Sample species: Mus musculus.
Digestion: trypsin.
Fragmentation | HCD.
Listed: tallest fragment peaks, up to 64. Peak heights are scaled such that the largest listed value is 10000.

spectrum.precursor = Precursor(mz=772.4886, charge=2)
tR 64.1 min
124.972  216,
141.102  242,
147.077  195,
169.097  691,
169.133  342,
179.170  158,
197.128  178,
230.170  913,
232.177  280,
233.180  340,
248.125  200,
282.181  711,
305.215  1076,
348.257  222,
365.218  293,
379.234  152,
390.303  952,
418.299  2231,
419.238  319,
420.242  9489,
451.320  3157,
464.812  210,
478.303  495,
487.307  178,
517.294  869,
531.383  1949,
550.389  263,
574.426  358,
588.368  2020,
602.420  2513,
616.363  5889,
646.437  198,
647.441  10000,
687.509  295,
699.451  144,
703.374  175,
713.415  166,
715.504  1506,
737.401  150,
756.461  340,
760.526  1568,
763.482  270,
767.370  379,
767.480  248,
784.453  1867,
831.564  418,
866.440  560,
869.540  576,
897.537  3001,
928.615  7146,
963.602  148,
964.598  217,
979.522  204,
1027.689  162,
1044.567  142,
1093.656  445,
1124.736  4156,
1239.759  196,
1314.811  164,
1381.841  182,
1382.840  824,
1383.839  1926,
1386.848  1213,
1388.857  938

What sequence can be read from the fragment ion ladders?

The 2+ precursor ion, m/z 772.4886, has neutral mass 1542.963 Da.

The y ladder begins at 19.018 (water plus a proton) and is read from the C-terminus:
y1 451.320: +432.302 = K(+304.21)
y2 550.389: +99.069 = V
y3 647.441: +97.052 = P
y4 760.526: +113.085 = L/I
y5 831.564: +71.038 = A
y6 928.615: +97.051 = P
y7 1027.689: +99.074 = V
y8 1124.736: +97.047 = P
Whole peptide (MH+) minus the last y ion: 419.23 = D with the terminal +304.21

b series (read from the N-terminus; start 1.007, a proton):
b1 420.242: +419.235 = D with the terminal +304.21
b2 517.294: +97.052 = P
b3 616.363: +99.069 = V
b4 713.415: +97.052 = P
b5 784.453: +71.038 = A
b6 897.537: +113.084 = L/I
b8 1093.656: +196.119 = a gap consistent with P + V
From the last b ion to the whole peptide (MH+ - H2O): 432.30 = K(+304.21)

Calculated mass 1542.963 Da; matched peptide (tmtpro)-DPVPALPVK(tmtpro). The masses do not tell L from I, so that choice is not read from the ladders.

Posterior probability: 0.99
Labelled peaks:
141.102	internal PA-28
169.097	internal PA
169.133	internal PV-28
197.128	internal PV
282.181	internal PAL
305.215	intact tag
365.218	internal PVPA
379.234	internal PALP
420.242	b1
451.320	y1
464.812	y6^2
478.303	internal PVPAL
517.294	b2
550.389	y2
588.368	a3
616.363	b3
647.441	y3
713.415	b4
756.461	a5
760.526	y4
763.482	p-18^2
784.453	b5
831.564	y5
869.540	a6
897.537	b6
928.615	y6
1027.689	y7
1093.656	b8
1124.736	y8